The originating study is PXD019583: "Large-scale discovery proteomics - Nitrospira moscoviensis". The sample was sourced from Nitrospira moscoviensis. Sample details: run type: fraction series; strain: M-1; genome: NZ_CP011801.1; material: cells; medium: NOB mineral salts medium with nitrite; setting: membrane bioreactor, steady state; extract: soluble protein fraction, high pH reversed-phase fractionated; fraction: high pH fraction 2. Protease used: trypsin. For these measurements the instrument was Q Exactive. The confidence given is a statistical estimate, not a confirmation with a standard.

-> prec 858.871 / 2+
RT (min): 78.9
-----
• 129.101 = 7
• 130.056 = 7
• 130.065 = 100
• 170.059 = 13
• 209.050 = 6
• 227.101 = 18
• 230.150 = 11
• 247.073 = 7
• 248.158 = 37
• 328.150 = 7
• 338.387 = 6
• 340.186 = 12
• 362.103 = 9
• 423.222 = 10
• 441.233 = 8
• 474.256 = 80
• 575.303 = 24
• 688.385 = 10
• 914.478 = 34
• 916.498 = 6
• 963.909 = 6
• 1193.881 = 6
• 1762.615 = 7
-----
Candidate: [Gln->pyro-Glu]-QWMDDGSPELTPETK (0.90)
PTMs: cyclisation to pyroglutamate on the N-terminus
Formula: C74H109N17O28S
Monoisotopic mass: 1715.7349 Da
Intensity explained: 61%
Backbone bonds with an ion: 5 of 14
Residues the ladder does not order: Q1-S7, P8-E9, P12-E13, T14-K15
Ion assignments:
y1-H2O: 129.101
PE internal: 227.101
y2-H2O: 230.150
MD internal: 247.073
y2: 248.158
TPE internal: 328.150
PEL internal: 340.186
MDD internal: 362.103
PELT internal: 441.233
y4: 474.256
y5: 575.303
y6: 688.385
y8: 914.478